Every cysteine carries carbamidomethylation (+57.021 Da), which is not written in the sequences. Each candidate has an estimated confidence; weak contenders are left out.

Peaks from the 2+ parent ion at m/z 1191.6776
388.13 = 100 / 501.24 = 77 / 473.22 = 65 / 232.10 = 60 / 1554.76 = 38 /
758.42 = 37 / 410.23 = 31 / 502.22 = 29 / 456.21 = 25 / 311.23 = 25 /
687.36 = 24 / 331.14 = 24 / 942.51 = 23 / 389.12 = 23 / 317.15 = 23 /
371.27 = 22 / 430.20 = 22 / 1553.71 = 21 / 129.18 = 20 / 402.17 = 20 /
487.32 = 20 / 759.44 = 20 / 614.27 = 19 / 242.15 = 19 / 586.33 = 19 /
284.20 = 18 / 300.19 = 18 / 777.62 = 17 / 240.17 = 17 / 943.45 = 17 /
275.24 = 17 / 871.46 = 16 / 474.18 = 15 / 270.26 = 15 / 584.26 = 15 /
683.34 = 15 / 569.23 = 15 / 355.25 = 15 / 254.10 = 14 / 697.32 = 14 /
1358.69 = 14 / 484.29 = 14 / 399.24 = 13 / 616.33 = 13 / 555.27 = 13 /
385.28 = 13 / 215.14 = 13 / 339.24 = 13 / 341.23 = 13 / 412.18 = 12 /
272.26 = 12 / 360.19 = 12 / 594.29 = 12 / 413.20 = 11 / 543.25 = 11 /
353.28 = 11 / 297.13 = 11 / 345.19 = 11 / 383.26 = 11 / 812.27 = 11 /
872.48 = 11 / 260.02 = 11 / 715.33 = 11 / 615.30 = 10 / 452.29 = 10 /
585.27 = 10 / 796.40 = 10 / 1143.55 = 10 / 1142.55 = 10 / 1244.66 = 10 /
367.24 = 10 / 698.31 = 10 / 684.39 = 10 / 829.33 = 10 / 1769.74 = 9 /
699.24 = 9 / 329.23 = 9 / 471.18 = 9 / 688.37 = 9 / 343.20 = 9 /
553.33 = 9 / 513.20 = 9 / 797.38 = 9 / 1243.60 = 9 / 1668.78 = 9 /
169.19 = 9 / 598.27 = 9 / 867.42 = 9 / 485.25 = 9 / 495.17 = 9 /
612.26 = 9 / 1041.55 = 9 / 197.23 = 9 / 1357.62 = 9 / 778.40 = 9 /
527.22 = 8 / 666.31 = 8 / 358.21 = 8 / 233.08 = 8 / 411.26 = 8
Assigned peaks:
b2	232.10
y2	275.24
b3	331.14
a4	360.19
b4	388.13
b4 M+1	389.12
a5	473.22
y4	487.32
b5	501.24
b5 M+1	502.22
a6	586.33
b6	614.27
y5	616.33
y6	687.36
y6 M+1	688.37
b7-H2O	697.32
b7	715.33
y7	758.42
y7 M+1	759.44
y15^2	777.62
b8-NH3	812.27
b8	829.33
y8	871.46
y8 M+1	872.48
y9	942.51
y9 M+1	943.45
y10	1041.55
y11	1142.55
y12	1243.60
y13	1357.62
Leading candidate: ACVGIITNPVNTTVAIAAEVLKK
Posterior probability: 99%
Formula: C105H184N28O32S
Calculated mass: 2381.3352 Da
Error: +2.3 ppm
Bonds covered: 18 of 22
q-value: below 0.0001
Measured neutral mass: 2381.341 Da
Stretches of unproven order: A1-C2, P9-V10, V20-L21

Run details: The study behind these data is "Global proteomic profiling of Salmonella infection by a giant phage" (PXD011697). Sample source (organism): Salmonella phage SPN3US. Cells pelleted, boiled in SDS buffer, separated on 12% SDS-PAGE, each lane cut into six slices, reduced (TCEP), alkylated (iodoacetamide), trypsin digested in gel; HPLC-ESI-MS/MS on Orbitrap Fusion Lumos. The sample: material: cells; medium: M9CA medium with glucose. Digest: trypsin. Data acquired on Orbitrap Fusion Lumos. Fragments were measured at unit resolution, so match them within 0.5 m/z.